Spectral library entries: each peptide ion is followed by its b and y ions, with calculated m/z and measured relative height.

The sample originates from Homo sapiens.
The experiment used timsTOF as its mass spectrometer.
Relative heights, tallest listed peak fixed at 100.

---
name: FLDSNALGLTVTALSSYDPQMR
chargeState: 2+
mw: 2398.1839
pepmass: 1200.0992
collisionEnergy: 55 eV
mass: [531.271, 646.298, 648.299, 761.383, 818.404, 896.393, 931.488, 983.425, 1096.509, 1167.546, 1268.594, 1416.773]
h: [56, 64, 52, 68, 10, 33, 36, 80, 100, 43, 79, 63]
annotation: ["y4", "y5", "b6", "b7", "b8", "y7", "b9", "y8", "y9", "y10", "y11", "b14"]

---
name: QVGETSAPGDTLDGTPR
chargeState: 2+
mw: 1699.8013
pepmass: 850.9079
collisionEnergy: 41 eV
mass: [272.172, 515.246, 545.268, 602.278, 658.352, 673.315, 942.416, 1028.501, 1099.538, 1186.570, 1473.682]
h: [64, 88, 100, 8, 49, 41, 36, 65, 34, 17, 60]
annotation: ["y2", "b5", "y5", "b6", "y6", "b7", "b10", "y10", "y11", "y12", "y15"]

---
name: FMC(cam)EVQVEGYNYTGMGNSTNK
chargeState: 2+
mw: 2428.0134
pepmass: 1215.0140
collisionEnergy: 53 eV
mass: [439.147, 449.235, 563.278, 568.189, 620.300, 667.258, 751.340, 795.316, 808.362, 894.385, 909.409, 1023.427, 1072.473, 1080.449, 1186.516, 1243.512, 1349.579, 1406.600, 1520.618, 1535.643, 1634.712]
h: [28, 47, 55, 38, 52, 100, 23, 86, 67, 29, 33, 33, 6, 28, 13, 31, 4, 4, 13, 29, 52]
annotation: ["b3", "y4", "y5", "b4", "y6", "b5", "y7", "b6", "y8", "b7", "y9", "b8", "y10", "b9", "y11", "b10", "y12", "y13", "b12", "y14", "y15"]